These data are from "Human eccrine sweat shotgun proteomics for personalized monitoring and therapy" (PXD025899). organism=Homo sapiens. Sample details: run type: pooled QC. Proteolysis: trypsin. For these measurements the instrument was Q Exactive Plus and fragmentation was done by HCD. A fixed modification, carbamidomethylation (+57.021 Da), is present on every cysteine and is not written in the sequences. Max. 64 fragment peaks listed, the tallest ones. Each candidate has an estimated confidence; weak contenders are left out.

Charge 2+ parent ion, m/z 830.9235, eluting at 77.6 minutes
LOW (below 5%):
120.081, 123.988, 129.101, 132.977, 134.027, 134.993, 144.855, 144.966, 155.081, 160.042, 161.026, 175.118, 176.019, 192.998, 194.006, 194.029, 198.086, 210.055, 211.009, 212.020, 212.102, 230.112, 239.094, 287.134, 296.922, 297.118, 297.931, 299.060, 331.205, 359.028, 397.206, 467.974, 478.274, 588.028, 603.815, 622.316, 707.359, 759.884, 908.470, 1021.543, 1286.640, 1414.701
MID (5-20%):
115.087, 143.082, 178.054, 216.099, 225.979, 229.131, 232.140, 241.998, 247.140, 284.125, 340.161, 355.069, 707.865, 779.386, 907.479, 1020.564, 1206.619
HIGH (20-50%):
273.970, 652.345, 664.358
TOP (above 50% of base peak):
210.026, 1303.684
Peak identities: y1 +R (175.118), y2 +G (232.140), y3 +V (331.205), y4 +F (478.274), y5 +W (664.358), y6 +D (779.386), y7 +K (907.479), y8 +L (1020.564), y10 +GE (1206.619), y10 2+ (603.815), y11 +P (1303.684), y11 2+ (652.345), y13 2+ +SQ (759.884), b2 +AA (143.082), b3 +S (230.112), y11-NH3 (1286.640), y12-NH3 (1414.701), y12-H2O 2+ (707.359), y12-NH3 2+ (707.865), b3-H2O (212.102), b4-H2O (340.161), a2 (115.087), PG internal (155.081), SQ-H2O internal (198.086), SQ internal (216.099), PGE internal (284.125), ASQ internal (287.134), PGEL internal (397.206), immonium F (120.081)
ID: AASQPGELKDWFVGR, probability 99%
PTMs: none; Theoretical neutral mass: 1659.8369 Da; Precursor mass error: -2.7 ppm; Share of listed intensity explained: 48%; Backbone bonds with an ion: 12 of 14; Observed mass: 1659.832 Da; Order not fixed by the main ion series: G6-E7